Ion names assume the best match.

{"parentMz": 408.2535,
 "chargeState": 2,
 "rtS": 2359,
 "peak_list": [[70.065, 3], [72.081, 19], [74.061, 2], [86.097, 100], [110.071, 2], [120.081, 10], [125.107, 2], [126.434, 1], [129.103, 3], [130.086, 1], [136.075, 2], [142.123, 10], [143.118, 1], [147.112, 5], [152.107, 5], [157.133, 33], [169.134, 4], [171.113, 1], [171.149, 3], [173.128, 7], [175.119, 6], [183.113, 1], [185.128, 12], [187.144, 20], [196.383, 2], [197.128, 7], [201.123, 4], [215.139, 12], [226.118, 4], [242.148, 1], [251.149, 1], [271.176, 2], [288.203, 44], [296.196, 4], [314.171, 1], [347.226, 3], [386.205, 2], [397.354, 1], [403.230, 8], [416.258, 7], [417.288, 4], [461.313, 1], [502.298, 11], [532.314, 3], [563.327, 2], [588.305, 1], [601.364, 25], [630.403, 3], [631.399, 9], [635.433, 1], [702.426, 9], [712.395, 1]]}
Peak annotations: 86.097 imm L/I, 288.203 y(2), 601.364 y(5), 187.144 a(2), 72.081 imm V, 215.139 b(2), 502.298 y(4), 403.230 y(3), 197.128 b(2)-18, 173.128 internal-TV-28, 175.119 y(1), 296.196 b(3)-18, 201.123 internal-TV, 271.176 y(2)-17, 74.061 imm T, 386.205 y(3)-17, 183.113 internal-TV-18, 314.171 internal-VVD
Leading candidate: LTVVDLR
Probability correct: 99%
Modified residues: none | Chemical formula: C36H66N10O11 | Theoretical neutral mass: 814.4913 Da | Source protein: SAP domain-containing protein (SMACR_04789, A0A8S9A117) | Residues: 8-14 | Observed mass: 814.492 Da

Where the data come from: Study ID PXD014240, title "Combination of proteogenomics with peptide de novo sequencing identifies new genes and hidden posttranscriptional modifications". The biological material was derived from Sordaria macrospora. Recorded for this sample: strain: R19027 (wild type); genotype: wild type; genome: PRJNA391581; material: mycelium; time: 7 days; medium: BMM liquid medium; method: trypsin digestion, pH 8. Peptides were produced with trypsin as the protease.